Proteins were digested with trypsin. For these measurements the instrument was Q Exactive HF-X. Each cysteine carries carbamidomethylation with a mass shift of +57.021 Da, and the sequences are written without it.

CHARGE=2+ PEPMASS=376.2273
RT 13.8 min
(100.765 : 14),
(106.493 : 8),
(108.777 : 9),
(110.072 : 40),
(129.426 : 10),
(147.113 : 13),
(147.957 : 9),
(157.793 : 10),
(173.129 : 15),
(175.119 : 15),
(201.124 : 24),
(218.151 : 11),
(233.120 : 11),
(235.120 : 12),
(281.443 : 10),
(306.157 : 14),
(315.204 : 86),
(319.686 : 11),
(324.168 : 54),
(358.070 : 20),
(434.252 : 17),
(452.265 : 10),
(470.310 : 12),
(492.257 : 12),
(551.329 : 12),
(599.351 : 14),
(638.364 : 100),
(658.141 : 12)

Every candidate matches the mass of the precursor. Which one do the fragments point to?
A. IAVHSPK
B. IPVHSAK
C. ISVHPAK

Answer: C
Matched b and y ion counts: 3 for A, 4 for B and 8 for C.

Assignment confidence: 99%
Fragment assignments:
147.113  y1
218.151  y2
315.204  y3
452.265  y4
551.329  y5
638.364  y6
319.686  y6 2+
201.124  b2
434.252  y4-H2O
173.129  a2
235.120  int(HP)
306.157  int(HPA)
324.168  int(SVH)
110.072  imm H